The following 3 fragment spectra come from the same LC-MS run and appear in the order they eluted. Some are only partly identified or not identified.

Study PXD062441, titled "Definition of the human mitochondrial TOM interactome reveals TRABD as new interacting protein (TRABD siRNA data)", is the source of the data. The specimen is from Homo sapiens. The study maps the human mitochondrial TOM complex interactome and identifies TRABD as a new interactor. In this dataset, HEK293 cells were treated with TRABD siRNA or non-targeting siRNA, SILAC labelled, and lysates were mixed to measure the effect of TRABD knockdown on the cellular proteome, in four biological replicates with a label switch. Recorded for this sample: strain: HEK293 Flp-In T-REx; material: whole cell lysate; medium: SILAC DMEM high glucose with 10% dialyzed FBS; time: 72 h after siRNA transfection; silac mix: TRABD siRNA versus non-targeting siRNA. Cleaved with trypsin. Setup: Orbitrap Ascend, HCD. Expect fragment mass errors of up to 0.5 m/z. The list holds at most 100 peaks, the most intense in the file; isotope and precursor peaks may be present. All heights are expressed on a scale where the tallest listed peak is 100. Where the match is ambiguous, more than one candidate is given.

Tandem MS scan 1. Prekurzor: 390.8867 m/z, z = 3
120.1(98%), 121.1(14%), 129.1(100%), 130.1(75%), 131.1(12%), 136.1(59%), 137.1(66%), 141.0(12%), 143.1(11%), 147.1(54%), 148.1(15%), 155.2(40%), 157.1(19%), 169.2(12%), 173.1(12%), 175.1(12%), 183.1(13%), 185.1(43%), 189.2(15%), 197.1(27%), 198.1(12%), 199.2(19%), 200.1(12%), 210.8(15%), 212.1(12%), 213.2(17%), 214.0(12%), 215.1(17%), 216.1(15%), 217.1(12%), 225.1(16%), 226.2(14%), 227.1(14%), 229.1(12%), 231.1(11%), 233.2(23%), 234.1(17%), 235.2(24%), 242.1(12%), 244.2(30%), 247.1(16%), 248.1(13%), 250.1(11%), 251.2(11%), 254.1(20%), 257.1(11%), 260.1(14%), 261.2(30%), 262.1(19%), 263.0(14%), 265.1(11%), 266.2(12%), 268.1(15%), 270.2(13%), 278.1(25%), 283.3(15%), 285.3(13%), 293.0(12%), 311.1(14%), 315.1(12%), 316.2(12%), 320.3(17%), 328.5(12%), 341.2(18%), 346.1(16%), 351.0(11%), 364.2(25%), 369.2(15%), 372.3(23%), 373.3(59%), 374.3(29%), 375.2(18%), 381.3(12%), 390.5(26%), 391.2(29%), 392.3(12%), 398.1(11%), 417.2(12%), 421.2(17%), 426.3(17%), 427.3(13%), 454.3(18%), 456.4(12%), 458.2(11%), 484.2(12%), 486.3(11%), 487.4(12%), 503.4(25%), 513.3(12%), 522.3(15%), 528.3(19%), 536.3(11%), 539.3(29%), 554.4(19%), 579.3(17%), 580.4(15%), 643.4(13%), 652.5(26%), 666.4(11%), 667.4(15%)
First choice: VSGPDLDLNLK
Conf.: 25%
Other possibilities: DR(+10)SPIR(+10)GSPR(+10) (confidence 15%)
Peak labels, assuming the first: {"129.1": "y1-H2O", "147.1": "y1", "244.2": "b3", "260.1": "y2", "341.2": "b4", "487.4": "y4", "536.3": "y10^2"}

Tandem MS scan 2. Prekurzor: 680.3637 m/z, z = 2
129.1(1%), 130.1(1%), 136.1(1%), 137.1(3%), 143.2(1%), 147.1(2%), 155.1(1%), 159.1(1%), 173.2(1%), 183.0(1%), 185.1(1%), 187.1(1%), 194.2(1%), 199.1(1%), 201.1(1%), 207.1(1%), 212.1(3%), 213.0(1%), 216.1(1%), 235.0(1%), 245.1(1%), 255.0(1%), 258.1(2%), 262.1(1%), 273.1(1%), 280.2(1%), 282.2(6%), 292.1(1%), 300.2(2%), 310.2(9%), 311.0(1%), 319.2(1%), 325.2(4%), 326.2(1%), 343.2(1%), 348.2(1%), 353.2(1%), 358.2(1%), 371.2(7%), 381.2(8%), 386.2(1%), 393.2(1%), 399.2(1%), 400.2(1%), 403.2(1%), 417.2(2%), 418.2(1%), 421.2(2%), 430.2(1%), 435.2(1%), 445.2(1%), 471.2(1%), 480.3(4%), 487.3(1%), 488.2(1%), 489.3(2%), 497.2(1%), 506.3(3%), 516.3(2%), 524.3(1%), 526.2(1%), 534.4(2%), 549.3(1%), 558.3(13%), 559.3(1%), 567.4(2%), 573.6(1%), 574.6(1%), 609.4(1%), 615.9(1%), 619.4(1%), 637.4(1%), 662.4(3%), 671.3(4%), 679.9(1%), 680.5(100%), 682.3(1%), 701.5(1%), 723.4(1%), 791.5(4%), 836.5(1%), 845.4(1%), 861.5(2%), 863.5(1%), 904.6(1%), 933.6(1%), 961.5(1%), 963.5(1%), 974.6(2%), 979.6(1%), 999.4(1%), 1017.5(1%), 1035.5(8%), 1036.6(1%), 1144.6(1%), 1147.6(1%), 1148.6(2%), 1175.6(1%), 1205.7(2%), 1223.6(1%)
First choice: EDLR(+10)LPEGDLGK(+8)
Conf.: 99%
Peak labels: {"137.1": "y1-H2O", "155.1": "y1", "194.2": "y2-H2O", "212.1": "y2", "245.1": "b2", "325.2": "y3", "358.2": "b3", "480.3": "y5-NH3", "497.2": "y5", "506.3": "b4-H2O", "524.3": "b4", "558.3": "y10^2", "615.9": "y11^2", "619.4": "b5-H2O", "637.4": "b5", "671.3": "prec-H2O^2", "723.4": "y7", "836.5": "y8", "845.4": "b7-H2O", "863.5": "b7", "1017.5": "b9-H2O", "1035.5": "b9", "1036.6": "b9+i", "1148.6": "b10", "1205.7": "b11"}

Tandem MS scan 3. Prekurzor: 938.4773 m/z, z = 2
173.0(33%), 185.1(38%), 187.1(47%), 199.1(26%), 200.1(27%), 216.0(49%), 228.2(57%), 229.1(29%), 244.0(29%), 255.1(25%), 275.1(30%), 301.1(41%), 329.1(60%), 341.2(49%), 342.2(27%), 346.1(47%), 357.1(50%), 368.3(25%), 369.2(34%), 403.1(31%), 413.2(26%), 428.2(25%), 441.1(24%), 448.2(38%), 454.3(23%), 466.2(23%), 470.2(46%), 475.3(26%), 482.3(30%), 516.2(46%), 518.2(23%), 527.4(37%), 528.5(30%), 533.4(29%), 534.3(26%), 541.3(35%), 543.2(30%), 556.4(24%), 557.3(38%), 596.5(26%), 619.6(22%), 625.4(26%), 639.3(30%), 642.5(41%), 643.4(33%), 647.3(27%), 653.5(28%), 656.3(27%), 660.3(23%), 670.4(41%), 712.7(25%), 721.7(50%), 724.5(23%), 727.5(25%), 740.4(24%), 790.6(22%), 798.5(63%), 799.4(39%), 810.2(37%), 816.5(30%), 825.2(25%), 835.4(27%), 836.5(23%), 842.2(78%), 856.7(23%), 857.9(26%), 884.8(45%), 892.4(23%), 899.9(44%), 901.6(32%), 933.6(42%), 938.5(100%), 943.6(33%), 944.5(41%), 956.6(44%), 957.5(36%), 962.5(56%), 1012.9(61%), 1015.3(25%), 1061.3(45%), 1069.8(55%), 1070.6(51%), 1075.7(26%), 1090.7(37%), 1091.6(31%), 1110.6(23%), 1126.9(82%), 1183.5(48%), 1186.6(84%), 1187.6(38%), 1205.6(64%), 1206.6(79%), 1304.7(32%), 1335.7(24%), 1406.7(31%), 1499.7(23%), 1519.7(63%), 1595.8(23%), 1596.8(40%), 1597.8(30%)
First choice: (cam)-WLLAEMLGDLSDSQLK
Conf.: 90%
Peak labels: {"216.0": "a1", "244.0": "b1", "329.1": "a2", "357.1": "b2", "470.2": "b3", "475.3": "y4", "541.3": "b4", "660.3": "y6-NH3", "670.4": "b5", "790.6": "y7", "962.5": "y9", "1075.7": "y10", "1206.6": "y11", "1335.7": "y12", "1406.7": "y13", "1519.7": "y14"}